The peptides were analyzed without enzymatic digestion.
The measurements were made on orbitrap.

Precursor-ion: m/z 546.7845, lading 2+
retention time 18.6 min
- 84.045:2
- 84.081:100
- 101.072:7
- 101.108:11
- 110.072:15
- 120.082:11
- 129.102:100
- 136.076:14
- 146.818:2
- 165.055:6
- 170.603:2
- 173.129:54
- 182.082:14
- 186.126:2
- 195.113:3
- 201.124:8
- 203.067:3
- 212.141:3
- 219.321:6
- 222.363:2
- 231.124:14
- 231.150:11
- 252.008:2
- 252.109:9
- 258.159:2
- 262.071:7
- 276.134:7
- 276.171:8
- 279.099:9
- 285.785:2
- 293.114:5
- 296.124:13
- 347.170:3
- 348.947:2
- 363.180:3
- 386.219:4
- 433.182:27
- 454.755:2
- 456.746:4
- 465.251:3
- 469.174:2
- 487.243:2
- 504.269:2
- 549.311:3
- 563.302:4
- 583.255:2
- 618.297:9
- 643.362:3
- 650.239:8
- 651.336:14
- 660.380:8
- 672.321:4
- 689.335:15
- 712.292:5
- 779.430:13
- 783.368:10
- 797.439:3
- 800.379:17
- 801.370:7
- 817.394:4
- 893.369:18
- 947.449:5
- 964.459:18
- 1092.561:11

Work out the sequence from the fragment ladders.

Precursor at m/z 546.7845 and 2+, hence neutral mass 1091.554 Da.

y ladder from the C-terminus, baseline water + proton = 19.018:
y1 182.082: +163.064 = Y
y2 296.124: +114.042 = N
y3 433.182: +137.058 = H
y5 618.297: +185.115 = a gap (could be G + K, in either order)
y6 689.335: +71.038 = A
y7 817.394: +128.059 = Q
y8 964.459: +147.065 = F
From the final y ion to the whole peptide (MH+): 128.10 = K

b ladder (N-terminus first), start = proton (1.007):
b2 276.171: +275.164 = a gap (could be F + K, in either order)
b ion 660.380: +384.209 = a gap that this step does not resolve
b ion 797.439: +137.059 = H
From the end of the b ladder to the whole peptide (MH+, less water): 277.11 = a gap (could be N + Y, in either order)

The steps fix KFQA[185.115 Da]HNY, where a mass stands for residues that they leave open.

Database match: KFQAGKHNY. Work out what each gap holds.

The gap of 185.115 is GK, calculated 185.116.
Calculated mass 1091.551 Da; observed 1091.554 Da.

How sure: 0.99
Fragment ions:
  84.045 immonium Q-NH3
  84.081 immonium K-NH3
  101.072 immonium Q
  101.108 a_1
  110.072 immonium H
  120.082 immonium F
  136.076 immonium Y
  182.082 y_1
  258.159 b_2-H2O
  276.171 b_2
  279.099 y_2-NH3
  296.124 y_2
  347.170 internal FQA
  386.219 b_3-H2O
  433.182 y_3
  618.297 y_5
  643.362 b_6-NH3
  660.380 b_6
  689.335 y_6
  779.430 b_7-H2O
  797.439 b_7
  817.394 y_7
  964.459 y_8
  1092.561 parent